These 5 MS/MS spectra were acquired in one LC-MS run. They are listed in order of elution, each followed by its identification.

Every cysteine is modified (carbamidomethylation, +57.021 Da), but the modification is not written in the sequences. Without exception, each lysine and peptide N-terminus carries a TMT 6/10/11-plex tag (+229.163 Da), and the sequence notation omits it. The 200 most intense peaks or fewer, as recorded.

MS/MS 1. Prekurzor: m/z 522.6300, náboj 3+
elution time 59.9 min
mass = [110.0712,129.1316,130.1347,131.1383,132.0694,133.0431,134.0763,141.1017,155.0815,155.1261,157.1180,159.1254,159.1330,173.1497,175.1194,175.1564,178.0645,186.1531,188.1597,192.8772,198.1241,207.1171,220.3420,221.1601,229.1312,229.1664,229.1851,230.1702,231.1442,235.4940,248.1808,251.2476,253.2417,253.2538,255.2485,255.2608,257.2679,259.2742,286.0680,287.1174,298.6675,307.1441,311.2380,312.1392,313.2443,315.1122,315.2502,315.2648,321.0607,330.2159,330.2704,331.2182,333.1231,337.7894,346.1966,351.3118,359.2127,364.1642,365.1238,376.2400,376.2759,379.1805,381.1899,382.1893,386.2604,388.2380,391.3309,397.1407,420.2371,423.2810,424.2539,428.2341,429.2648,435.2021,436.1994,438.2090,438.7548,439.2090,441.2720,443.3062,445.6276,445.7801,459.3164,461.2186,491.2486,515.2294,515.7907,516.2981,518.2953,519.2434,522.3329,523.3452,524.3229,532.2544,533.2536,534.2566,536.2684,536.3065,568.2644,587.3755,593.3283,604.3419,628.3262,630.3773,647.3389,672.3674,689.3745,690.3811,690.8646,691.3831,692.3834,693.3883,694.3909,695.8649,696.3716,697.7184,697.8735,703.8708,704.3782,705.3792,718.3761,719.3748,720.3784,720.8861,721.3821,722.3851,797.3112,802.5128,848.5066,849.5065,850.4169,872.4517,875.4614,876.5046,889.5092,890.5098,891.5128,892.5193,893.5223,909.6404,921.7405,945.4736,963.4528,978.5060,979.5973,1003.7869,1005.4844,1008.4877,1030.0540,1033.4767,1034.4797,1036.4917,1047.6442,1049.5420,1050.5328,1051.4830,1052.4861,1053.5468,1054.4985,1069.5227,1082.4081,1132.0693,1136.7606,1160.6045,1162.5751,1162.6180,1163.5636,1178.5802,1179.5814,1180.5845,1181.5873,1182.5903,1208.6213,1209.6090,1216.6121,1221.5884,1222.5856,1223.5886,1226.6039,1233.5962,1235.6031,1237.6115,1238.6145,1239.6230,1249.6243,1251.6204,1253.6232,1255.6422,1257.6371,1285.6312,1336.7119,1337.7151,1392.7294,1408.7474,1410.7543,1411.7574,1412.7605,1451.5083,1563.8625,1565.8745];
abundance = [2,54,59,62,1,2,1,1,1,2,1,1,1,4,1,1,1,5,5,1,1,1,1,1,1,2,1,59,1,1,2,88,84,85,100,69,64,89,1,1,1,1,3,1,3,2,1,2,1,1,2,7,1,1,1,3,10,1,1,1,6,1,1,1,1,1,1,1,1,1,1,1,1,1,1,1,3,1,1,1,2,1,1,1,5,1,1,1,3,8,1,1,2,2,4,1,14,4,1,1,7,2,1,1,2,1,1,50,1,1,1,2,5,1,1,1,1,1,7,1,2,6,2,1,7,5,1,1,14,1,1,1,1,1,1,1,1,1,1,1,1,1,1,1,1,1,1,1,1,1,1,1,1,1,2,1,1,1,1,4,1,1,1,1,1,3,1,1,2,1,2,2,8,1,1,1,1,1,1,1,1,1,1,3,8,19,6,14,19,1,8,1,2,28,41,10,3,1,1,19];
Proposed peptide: ECKPGCK (good)
Molecular formula: C58[13C]12H119N14[15N]3O18S2 | Monoisotopic mass: 1564.8674 Da | Precursor error: +0.5 ppm | Bond coverage: 6 of 6 | Species: Mytilus galloprovincialis
What each peak is: 131.1383 (reporter ion); 130.1347 (reporter ion); 230.1702 (cleaved tag); 129.1316 (reporter ion); 690.3811 (y4); 1565.8745 (parent); 848.5066 (a3); 359.2127 (b1); 519.2434 (b2); 331.2182 (a1); 593.3283 (y3); 376.2759 (y1); 491.2486 (a2); 536.3065 (y2); 518.2953 (y2-H2O); 438.7548 (b3^2); 524.3229 (y5^2); 604.3419 (y6^2); 133.0431 (imm C(cam)); 691.3831 (y4 iso1); 515.7907 (b5^2); 876.5046 (b3); 692.3834 (y4 iso2); 1047.6442 (y5); 849.5065 (a3 iso1); 672.3674 (y4-H2O)

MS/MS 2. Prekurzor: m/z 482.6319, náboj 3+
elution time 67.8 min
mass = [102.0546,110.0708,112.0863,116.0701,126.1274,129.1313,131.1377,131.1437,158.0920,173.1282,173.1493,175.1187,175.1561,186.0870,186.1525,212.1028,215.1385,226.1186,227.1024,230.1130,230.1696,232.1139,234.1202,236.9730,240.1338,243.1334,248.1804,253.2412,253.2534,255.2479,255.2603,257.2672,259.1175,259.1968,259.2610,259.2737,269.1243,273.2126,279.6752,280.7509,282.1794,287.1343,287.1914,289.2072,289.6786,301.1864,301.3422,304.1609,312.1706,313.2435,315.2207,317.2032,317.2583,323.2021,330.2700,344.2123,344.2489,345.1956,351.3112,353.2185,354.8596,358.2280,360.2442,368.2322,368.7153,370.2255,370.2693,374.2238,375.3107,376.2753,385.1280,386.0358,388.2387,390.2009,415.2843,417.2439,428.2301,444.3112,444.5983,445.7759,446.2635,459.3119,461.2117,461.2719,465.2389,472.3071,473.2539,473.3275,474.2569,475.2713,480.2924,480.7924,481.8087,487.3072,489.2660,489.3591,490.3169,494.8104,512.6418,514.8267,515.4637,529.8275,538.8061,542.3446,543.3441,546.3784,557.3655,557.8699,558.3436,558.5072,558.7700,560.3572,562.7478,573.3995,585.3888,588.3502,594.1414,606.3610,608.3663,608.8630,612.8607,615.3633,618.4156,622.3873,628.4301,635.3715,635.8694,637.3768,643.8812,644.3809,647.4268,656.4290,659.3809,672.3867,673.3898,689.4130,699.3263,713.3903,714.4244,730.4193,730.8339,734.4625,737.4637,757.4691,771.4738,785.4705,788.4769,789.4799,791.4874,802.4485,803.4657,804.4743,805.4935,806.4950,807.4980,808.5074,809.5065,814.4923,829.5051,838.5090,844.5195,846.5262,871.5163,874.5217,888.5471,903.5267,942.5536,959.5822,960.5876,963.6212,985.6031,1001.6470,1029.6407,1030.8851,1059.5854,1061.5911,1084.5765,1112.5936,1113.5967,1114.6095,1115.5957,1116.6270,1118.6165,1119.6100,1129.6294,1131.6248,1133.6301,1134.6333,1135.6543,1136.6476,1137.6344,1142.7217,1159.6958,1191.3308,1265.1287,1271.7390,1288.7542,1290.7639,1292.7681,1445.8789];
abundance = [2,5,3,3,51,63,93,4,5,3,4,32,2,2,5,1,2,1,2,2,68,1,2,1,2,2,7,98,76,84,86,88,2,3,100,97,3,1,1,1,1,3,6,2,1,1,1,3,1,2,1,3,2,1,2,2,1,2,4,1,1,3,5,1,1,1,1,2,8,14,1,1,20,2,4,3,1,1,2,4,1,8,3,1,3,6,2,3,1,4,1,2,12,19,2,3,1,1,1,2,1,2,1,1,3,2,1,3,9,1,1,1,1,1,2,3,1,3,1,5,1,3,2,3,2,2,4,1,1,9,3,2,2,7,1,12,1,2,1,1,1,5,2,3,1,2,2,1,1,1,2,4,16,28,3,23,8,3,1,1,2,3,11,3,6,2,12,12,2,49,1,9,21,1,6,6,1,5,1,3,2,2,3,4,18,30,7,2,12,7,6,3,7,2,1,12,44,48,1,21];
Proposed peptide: GTVAGGKLER (good)
Molecular formula: C57[13C]8H114N16[15N]2O18 | Monoisotopic mass: 1444.8768 Da | Precursor error: -2.0 ppm | Bond coverage: 9 of 9 | Species: Mytilus galloprovincialis
What each peak is: 131.1377 (reporter ion); 230.1696 (cleaved tag); 129.1313 (reporter ion); 126.1274 (reporter ion); 175.1187 (y1); 1029.6407 (b7); 1445.8789 (parent); 388.2387 (b2); 487.3072 (b3); 959.5822 (y7); 942.5536 (y7-NH3); 871.5163 (y6-NH3); 1001.6470 (a7); 558.3436 (b4); 459.3119 (a3); 1159.6958 (y9); 672.3867 (b6); 888.5471 (y6); 287.1914 (b1); 360.2442 (a2); 158.0920 (y1-NH3); 131.1437 (reporter ion); 304.1609 (y2); 814.4923 (y5-NH3); 112.0863 (imm R-NH3); 417.2439 (y3); 615.3633 (b5); 1142.7217 (b8); 287.1343 (y2-NH3); 757.4691 (y4-NH3); 259.1968 (a1); 529.8275 (y8^2); 102.0546 (imm E); 960.5876 (y7 iso1); 370.2255 (b2-H2O); 480.2924 (y7^2); 673.3898 (b6 iso1)

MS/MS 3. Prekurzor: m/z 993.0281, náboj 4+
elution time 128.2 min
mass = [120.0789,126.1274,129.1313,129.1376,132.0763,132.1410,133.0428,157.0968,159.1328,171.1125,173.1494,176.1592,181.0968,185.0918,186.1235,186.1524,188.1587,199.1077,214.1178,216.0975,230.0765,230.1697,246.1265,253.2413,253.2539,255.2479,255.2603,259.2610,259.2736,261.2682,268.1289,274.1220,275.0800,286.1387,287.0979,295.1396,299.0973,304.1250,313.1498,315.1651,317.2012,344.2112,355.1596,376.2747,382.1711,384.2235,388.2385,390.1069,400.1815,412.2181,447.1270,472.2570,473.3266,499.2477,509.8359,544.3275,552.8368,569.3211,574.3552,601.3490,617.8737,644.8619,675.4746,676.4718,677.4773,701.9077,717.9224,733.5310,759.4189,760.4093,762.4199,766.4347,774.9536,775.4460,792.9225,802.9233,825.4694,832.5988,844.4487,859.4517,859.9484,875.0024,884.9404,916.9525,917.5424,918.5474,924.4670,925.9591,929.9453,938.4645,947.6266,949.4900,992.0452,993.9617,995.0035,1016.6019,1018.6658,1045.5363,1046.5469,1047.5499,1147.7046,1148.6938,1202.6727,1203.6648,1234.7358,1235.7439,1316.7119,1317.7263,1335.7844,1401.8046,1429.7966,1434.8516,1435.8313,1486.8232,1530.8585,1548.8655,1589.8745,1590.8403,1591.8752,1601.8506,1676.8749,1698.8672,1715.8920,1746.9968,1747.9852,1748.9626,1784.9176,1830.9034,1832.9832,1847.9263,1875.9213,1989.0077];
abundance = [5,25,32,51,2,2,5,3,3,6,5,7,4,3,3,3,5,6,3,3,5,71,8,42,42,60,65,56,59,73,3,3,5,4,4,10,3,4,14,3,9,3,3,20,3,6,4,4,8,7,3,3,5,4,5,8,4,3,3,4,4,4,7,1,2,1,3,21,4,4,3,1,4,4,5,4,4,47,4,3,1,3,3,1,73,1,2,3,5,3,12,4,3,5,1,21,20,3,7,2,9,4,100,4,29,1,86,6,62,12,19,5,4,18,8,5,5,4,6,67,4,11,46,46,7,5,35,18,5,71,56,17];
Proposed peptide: SAGKDVADNLGDNCIFSPTNVTSEADVKK (firm)
Molecular formula: C159[13C]16H286N40[15N]4O57S | Monoisotopic mass: 3968.0972 Da | Precursor error: -3.5 ppm | Bond coverage: 25 of 28
What each peak is: 1202.6727 (b8); 1316.7119 (b9); 917.5424 (b5); 230.1697 (cleaved tag); 1847.9263 (a14); 1601.8506 (b12); 1335.7844 (y8); 1875.9213 (b14); 129.1376 (reporter ion); 832.5988 (y3); 1715.8920 (b13); 1746.9968 (y12); 129.1313 (reporter ion); 1234.7358 (y7); 126.1274 (reporter ion); 1016.6019 (b6); 733.5310 (y2); 1018.6658 (y5); 376.2747 (y1); 1429.7966 (b10); 1486.8232 (b11); 1989.0077 (b15); 313.1498 (int. PTN); 947.6266 (y4); 1401.8046 (a10); 1698.8672 (b13-NH3); 295.1396 (int. PTN-H2O); 1147.7046 (y6); 317.2012 (b1); 400.1815 (int. VADN); 544.3275 (b7^2); 246.1265 (int. CI-CO); 1747.9852 (y12 iso1); 412.2181 (int. PTNV); 171.1125 (int. VA); 1317.7263 (b9 iso1); 199.1077 (int. PT); 1434.8516 (y9); 275.0800 (int. NC); 133.0428 (imm C(cam)); 509.8359 (y5^2); 929.9453 (b14-NH3^2); 230.0765 (int. DN); 120.0789 (imm F); 774.9536 (y10^2); 601.3490 (int. AGKD); 286.1387 (int. DVA); 617.8737 (y7^2); 181.0968 (int. PT-H2O); 287.0979 (int. GDN); 390.1069 (int. DNC); 825.4694 (y11^2); 388.2385 (b2); 216.0975 (int. TN); 185.0918 (int. SP); 574.3552 (y6^2); 315.1651 (int. TNV); 214.1178 (int. NV); 186.1235 (int. NV-CO); 447.1270 (int. GDNC); 157.0968 (int. SP-CO); 938.4645 (b14^2); 274.1220 (int. CI); 766.4347 (y10-NH3^2); 918.5474 (b5 iso1); 1235.7439 (y7 iso1); 995.0035 (b15^2)

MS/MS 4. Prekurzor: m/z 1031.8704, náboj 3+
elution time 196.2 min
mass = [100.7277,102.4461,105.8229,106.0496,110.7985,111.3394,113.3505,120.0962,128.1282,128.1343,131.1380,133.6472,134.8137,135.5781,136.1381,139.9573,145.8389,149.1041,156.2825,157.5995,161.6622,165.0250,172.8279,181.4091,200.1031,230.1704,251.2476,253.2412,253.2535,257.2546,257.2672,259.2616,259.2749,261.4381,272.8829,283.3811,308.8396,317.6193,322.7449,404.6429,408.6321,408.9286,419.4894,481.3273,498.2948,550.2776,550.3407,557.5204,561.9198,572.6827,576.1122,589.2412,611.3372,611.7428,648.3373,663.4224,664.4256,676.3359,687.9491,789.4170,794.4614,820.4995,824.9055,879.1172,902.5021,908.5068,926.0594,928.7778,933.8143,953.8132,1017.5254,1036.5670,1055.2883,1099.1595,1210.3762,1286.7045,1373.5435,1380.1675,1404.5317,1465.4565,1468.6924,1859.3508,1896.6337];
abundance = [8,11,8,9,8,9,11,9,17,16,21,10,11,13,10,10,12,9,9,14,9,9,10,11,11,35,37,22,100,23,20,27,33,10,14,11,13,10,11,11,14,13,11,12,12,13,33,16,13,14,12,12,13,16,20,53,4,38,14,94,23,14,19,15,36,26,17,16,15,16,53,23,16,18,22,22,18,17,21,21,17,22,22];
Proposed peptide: TSEELIDTLEDNQVQLQNMLSSK (good)
Molecular formula: C125[13C]8H223N31[15N]2O48S | Monoisotopic mass: 3092.5953 Da | Precursor error: -1.9 ppm | Bond coverage: 9 of 22
What each peak is: 789.4170 (b5); 1017.5254 (b7); 663.4224 (y4); 676.3359 (b4); 902.5021 (b6); 230.1704 (cleaved tag); 550.3407 (y3); 908.5068 (y6); 1036.5670 (y7); 794.4614 (y5); 131.1380 (reporter ion); 648.3373 (a4); 128.1282 (reporter ion); 128.1343 (reporter ion); 664.4256 (y4 iso1)

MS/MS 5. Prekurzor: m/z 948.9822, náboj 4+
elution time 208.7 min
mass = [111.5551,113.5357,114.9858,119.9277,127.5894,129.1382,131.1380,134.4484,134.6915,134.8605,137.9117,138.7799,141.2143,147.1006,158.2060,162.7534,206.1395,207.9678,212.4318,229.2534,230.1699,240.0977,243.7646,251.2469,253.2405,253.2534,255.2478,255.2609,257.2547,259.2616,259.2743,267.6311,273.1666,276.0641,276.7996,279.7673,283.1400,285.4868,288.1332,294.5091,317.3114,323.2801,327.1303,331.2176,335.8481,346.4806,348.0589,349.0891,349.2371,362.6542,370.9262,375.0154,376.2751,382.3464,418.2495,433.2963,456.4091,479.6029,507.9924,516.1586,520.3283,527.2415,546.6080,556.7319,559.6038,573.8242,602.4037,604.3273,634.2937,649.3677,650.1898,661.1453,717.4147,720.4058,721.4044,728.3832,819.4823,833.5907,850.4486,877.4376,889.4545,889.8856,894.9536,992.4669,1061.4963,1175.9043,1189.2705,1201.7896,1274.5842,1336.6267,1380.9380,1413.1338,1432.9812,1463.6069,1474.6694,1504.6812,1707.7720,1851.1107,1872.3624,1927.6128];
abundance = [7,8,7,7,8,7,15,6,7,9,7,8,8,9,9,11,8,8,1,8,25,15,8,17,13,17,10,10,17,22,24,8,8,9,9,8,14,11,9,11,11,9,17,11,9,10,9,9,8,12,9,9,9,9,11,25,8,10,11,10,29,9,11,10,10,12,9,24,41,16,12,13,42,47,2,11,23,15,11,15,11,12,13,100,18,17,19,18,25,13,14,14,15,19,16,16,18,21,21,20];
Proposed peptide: TSWICDPNAVLSSQQADELDSIVNTVAESGK (good)
Molecular formula: C156[13C]8H264N40[15N]2O58S | Monoisotopic mass: 3791.8929 Da | Precursor error: +1.8 ppm | Bond coverage: 13 of 30 | Species: Mytilus galloprovincialis
What each peak is: 992.4669 (b6); 720.4058 (y5); 717.4147 (b4); 520.3283 (y3); 230.1699 (cleaved tag); 433.2963 (y2); 1274.5842 (b9); 604.3273 (b3); 819.4823 (y6); 327.1303 (int. DPN); 649.3677 (y4); 877.4376 (b5); 131.1380 (reporter ion); 283.1400 (int. PNA); 894.9536 (y15-NH3^2); 331.2176 (b1); 418.2495 (b2); 376.2751 (y1); 129.1382 (reporter ion); 721.4044 (y5 iso1)

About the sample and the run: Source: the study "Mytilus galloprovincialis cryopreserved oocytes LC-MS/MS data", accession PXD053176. Sample species: Mytilus galloprovincialis. Experimental condition: material: oocytes; multiplexed conditions: seawater control, DMSO 1.5 M, ethylene glycol 1.5 M, each cryoprotectant with flash freezing or monitored slow freezing; fraction: 5. Digestion was done with trypsin. Instrument for these spectra: LTQ Orbitrap Elite.